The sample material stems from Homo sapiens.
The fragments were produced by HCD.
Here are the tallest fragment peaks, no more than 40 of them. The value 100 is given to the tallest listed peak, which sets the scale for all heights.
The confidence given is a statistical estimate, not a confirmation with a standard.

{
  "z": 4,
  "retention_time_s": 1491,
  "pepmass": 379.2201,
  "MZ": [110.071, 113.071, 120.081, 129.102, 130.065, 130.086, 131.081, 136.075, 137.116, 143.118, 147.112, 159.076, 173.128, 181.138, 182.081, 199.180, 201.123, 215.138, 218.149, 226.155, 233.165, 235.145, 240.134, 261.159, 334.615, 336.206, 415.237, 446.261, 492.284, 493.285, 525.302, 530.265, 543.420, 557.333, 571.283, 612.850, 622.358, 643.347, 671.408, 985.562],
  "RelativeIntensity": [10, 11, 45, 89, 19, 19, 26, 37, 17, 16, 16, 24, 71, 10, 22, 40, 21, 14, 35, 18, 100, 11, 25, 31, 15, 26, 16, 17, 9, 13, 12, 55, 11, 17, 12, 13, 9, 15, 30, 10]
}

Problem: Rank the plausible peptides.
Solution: ASIEKGGSLPKVEAK (prob. 99%)

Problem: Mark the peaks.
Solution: 147.112 [y1], 218.149 [y2], 446.261 [y4], 671.408 [y6], 336.206 [y6²⁺], 985.562 [y10], 493.285 [y10²⁺], 557.333 [y11²⁺], 159.076 [b2], 643.347 [b7], 129.102 [y1-H2O], 130.086 [y1-NH3], 201.123 [y2-NH3], 612.850 [y12-H2O²⁺], 131.081 [a2], 525.302 [internal-PKVEA]

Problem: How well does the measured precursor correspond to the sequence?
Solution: The mass error is +0.1 ppm, as the calculated m/z is 379.2201.